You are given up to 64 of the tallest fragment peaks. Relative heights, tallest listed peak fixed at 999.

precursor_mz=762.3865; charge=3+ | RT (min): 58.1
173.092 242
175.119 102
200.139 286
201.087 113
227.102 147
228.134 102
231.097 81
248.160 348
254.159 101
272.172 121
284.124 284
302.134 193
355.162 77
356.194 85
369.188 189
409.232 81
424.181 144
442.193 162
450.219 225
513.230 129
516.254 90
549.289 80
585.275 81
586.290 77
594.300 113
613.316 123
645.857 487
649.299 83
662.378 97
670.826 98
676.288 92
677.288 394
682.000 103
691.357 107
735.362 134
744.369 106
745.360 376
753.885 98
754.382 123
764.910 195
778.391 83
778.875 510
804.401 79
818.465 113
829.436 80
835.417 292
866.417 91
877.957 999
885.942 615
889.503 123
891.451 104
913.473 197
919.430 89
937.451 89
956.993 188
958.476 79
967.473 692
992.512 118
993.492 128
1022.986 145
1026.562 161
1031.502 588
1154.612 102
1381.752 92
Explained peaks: 248.160 -> y2 +TK, 450.219 -> y4 +SD, 549.289 -> y5 +V, 662.378 -> y6 +L, 818.465 -> y8 +GV, 889.503 -> y9 +A, 1026.562 -> y10 +H, 1154.612 -> y11 +Q, 1381.752 -> y14 +GGI, 764.910 -> y15++ +F, 829.436 -> y16++ +E, 877.957 -> y17++ +P, 913.473 -> y18++ +A, 956.993 -> y19++ +S, 992.512 -> y20++ +A, 173.092 -> b2 +AT, 302.134 -> b3 +E, 284.124 -> b3-H2O, 355.162 -> b4-H2O, 442.193 -> b5-H2O, 513.230 -> b6-H2O, 228.134 -> int GGI, 356.194 -> int GGIQ
Candidates:
- ATEASAPEFGGIQHAGVLVSDTK, firm, 99%
Modified residues: none; Calculated mass: 2284.1335 Da; Error: +1.8 ppm; Matched intensity: 37%; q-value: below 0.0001; From protein: Lactoylglutathione lyase family protein / glyoxalase I family protein (lactoylglutathio, D7FNR9); Organism: Ectocarpus siliculosus; Observed mass: 2284.138 Da

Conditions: Taxonomy: Ectocarpus siliculosus. Recorded for this sample: strain: Ec32; material: histones from isolated nuclei; extract: acid-extracted histones, SDS-PAGE gel band, protease digest. Cleavage enzyme: trypsin. Acquisition: HCD on Q Exactive HF-X.